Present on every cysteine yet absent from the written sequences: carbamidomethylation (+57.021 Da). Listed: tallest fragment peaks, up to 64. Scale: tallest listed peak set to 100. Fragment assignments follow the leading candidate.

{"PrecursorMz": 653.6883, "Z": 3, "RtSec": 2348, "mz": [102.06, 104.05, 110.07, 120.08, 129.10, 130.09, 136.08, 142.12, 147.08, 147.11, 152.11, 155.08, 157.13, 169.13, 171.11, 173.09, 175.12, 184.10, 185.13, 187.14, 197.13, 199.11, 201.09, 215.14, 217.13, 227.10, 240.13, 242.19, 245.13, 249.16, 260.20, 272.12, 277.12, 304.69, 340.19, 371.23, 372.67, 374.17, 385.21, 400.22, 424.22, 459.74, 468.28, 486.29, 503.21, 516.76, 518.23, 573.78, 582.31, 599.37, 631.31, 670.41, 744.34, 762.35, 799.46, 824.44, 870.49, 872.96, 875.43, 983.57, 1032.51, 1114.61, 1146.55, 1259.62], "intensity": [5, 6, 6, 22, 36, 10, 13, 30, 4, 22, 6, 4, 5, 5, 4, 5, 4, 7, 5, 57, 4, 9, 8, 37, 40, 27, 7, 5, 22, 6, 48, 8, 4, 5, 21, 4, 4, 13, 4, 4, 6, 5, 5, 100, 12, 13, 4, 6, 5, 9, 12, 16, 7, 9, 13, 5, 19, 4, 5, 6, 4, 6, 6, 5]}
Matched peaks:
imm(E): 102.06
imm(M): 104.05
imm(F): 120.08
y1-H2O: 129.10
y1-NH3: 130.09
y1: 147.11
int(IA-CO): 157.13
int(TP-CO): 171.11
int(AE-CO): 173.09
int(IA): 185.13
a2: 187.14
b2-H2O: 197.13
int(TP): 199.11
int(AE): 201.09
b2: 215.14
int(PF-CO): 217.13
int(PE): 227.10
y2-H2O: 242.19
int(PF): 245.13
y2: 260.20
int(AEA): 272.12
int(FE): 277.12
int(IPE): 340.19
y3-H2O: 371.23
int(PFE): 374.17
int(IAEA): 385.21
y4-H2O: 468.28
y4: 486.29
int(PFEE): 503.21
int(EEKM): 518.23
y15^3+: 582.31
y5: 599.37
int(PFEEK): 631.31
y6: 670.41
int(PFEEKM): 762.35
y7: 799.46
y14^2+: 824.44
y8: 870.49
y15^2+: 872.96
y9: 983.57
y10: 1114.61
Proposed sequence: ITPFEEKMIAEAIPELK (almost certain, 99%)
Calculated monoisotopic mass: 1958.0435 Da
Source protein: Malate dehydrogenase, mitochondrial (Mdh2, P08249)
Residues: 308-324
Protein's organism: Mus musculus
Observed mass: 1958.043 Da
Residues whose order the peaks leave open: I1-T2, F4-K7, P14-E15

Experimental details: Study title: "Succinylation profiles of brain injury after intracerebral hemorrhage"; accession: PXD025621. Taxonomy: Mus musculus. Conditions of this sample: strain: C57BL/6; material: brain tissue; treatment: sham (saline injection); time: 3 days after surgery; extract: succinyllysine-enriched peptides. Protease: trypsin. Acquired on Q Exactive HF with HCD.